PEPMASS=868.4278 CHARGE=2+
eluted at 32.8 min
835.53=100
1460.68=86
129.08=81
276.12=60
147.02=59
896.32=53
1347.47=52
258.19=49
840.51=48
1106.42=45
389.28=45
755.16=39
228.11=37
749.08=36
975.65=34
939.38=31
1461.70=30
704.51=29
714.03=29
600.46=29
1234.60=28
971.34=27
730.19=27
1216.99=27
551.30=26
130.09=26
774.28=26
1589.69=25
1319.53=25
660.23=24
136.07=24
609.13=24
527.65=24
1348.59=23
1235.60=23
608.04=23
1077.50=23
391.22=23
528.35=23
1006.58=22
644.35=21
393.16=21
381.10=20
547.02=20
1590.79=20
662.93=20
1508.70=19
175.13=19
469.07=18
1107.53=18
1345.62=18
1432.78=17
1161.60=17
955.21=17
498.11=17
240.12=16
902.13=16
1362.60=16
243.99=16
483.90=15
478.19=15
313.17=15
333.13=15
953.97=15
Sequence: LNYEDGREEQLLEK
Probability: 0.99
Precursor error: -0.8 ppm
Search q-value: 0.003
Ion assignments:
835.53=100 ?
1460.68=86 b12
129.08=81 y1-H2O
276.12=60 y2
147.02=59 y1
896.32=53 ?
1347.47=52 b11
258.19=49 ?
840.51=48 ?
1106.42=45 b9
389.28=45 y3
755.16=39 y12 2+
228.11=37 b2
749.08=36 ?
975.65=34 ?
939.38=31 ?
1461.70=30 b12 M+1
704.51=29 ?
714.03=29 ?
600.46=29 ?
1234.60=28 b10
971.34=27 ?
730.19=27 ?
1216.99=27 ?
551.30=26 y9 2+
130.09=26 ?
774.28=26 ?
1589.69=25 b13
1319.53=25 ?
660.23=24 ?
136.07=24 Imm-Y
609.13=24 ?
527.65=24 ?
1348.59=23 b11 M+1
1235.60=23 b10 M+1
608.04=23 ?
1077.50=23 ?
391.22=23 b3
528.35=23 ?
1006.58=22 ?
644.35=21 ?
393.16=21 ?
381.10=20 ?
547.02=20 ?
1590.79=20 b13 M+1
662.93=20 ?
1508.70=19 y12
175.13=19 ?
469.07=18 ?
1107.53=18 b9 M+1
1345.62=18 y11
1432.78=17 ?
1161.60=17 ?
955.21=17 ?
498.11=17 ?
240.12=16 ?
902.13=16 ?
1362.60=16 ?
243.99=16 ?
483.90=15 ?
478.19=15 ?
313.17=15 ?
333.13=15 ?
953.97=15 ?

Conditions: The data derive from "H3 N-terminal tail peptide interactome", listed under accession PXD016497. Organism of origin: Xenopus laevis. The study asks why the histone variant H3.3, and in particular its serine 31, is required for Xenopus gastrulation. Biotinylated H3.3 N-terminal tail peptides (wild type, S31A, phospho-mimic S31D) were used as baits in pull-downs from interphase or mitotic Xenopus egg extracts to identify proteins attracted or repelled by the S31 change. Sample details: material: egg extract; extract: biotinylated H3.3 N-terminal tail peptide pull-down, streptavidin beads. Digestion of the proteins employed trypsin. Instrument used: Orbitrap Fusion. Fragmentation used: HCD. Fragment masses are of low resolution, good to about 0.5 m/z.